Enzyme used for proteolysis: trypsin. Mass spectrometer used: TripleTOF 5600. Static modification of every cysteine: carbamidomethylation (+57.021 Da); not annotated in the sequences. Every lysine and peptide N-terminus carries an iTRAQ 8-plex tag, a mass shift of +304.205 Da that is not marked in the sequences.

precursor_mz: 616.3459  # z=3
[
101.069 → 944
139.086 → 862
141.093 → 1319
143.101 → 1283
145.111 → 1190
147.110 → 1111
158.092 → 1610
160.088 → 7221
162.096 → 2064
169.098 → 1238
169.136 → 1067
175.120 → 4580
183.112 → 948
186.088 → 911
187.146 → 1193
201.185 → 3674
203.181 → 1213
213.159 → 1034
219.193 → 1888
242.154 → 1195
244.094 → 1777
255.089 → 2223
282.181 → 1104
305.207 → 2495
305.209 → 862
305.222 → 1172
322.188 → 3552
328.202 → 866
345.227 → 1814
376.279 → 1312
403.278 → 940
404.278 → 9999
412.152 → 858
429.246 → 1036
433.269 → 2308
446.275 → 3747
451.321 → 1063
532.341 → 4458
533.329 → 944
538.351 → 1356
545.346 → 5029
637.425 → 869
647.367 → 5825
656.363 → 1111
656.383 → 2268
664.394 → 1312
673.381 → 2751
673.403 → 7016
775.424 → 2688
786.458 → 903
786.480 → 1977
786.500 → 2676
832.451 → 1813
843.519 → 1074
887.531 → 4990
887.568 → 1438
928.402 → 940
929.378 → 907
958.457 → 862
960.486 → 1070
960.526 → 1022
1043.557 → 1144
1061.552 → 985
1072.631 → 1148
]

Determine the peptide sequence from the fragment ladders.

For precursor m/z 616.3459 and charge 3+: neutral mass 1846.016 Da.

We read the y series from the C-terminus, starting from water plus a proton (19.018):
y1 175.120: +156.102 = R
y3 345.227: +170.107 = possibly A + V, or G + L/I
y4 446.275: +101.048 = T
y5 545.346: +99.071 = V
y6 673.403: +128.057 = Q
y7 786.480: +113.077 = L/I
y8 887.531: +101.051 = T
y10 1072.631: +185.100 = possibly A + N, or G + Q
Gap between the last y ion and the whole peptide (MH+): 774.39 = residues left unassigned

b series, N-terminal residue first, counted from a proton (1.007):
b1 404.278: +403.271 = V with the terminal +304.21
b2 532.341: +128.063 = Q
b3 647.367: +115.026 = D
b4 775.424: +128.057 = Q
b5 832.451: +57.027 = G
b7 1061.552: +229.101 = possibly Q + T

Joining the ladders at b 832.451 and y 887.531: 128.05 = Q

That gives VQDQGQTLQVT<170.107>R; these steps do not settle the rest. L stands for leucine or isoleucine, which have the same mass.

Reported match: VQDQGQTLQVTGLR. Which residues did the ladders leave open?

GL weighs 170.106, for the gap of 170.107.
Calculated mass 1846.022 Da; observed 1846.016 Da.

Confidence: 99%
Fragment matches: 158.092 = y1-NH3, 175.120 = y1, 186.088 = QG internal, 244.094 = QD internal, 328.202 = y3-NH3, 345.227 = y3, 376.279 = a1, 404.278 = b1, 429.246 = y4-NH3, 446.275 = y4, 532.341 = b2, 545.346 = y5, 647.367 = b3, 656.363 = y6-NH3, 673.403 = y6, 775.424 = b4, 786.480 = y7, 832.451 = b5, 887.531 = y8, 960.486 = b6, 1043.557 = b7-H2O, 1061.552 = b7, 1072.631 = y10